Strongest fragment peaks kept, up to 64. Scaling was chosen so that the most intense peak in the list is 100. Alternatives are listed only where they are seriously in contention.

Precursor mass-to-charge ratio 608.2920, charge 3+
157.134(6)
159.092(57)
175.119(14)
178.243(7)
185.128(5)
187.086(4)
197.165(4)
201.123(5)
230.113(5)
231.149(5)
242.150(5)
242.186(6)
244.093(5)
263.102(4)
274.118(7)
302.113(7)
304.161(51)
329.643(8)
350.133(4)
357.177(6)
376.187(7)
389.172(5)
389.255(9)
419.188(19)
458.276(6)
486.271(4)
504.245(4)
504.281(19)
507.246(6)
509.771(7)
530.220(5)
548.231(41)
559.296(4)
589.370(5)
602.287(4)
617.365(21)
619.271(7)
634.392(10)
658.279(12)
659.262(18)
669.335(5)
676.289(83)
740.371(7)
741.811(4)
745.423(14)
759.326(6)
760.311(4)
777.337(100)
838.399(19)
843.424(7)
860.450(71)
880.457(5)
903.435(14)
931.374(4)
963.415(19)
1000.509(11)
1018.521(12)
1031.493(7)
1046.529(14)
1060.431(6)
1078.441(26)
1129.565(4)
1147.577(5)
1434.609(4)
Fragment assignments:
mz,ion
175.119,y_1
304.161,y_2
419.188,y_3
548.231,y_4
676.289,y_5
777.337,y_6
389.172,y_6++
963.415,y_7
1078.441,y_8
1434.609,y_11
242.186,b_2
389.255,b_3
504.281,b_4
617.365,b_5
745.423,b_6
860.450,b_7
1046.529,b_8
1147.577,b_9
530.220,y_4-H2O
658.279,y_5-H2O
659.262,y_5-NH3
329.643,y_5-H2O++
759.326,y_6-H2O
760.311,y_6-NH3
1060.431,y_8-H2O
486.271,b_4-H2O
843.424,b_7-NH3
1129.565,b_9-H2O
589.370,a_5
602.287,parent-H2O+++
230.113,TQ internal
242.150,LQ internal
244.093,QD internal
263.102,FD internal
274.118,DW-CO internal
302.113,DW internal
357.177,DLQ internal
376.187,IFD internal
504.245,FDLQ internal
159.092,immonium W
Suggested sequence: KIFDLQDWTQEDER
Confidence in the match: confident
Alternatives: none close
Mods: none | Calculated mass: 1821.8533 Da | Explained intensity: 81% | Bond coverage: 12 of 13 | Protein: Succinate--CoA ligase [ADP-forming] subunit beta, mitochondrial (SUCLA2, Q9P2R7) | Organism: Homo sapiens

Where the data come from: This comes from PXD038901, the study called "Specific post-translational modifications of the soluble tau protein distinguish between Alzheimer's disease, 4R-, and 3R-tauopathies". This one is from Homo sapiens. The sample: material: post mortem brain cortex. The digest was prepared with trypsin. The spectra come from Orbitrap Fusion Lumos, and fragmentation was by HCD.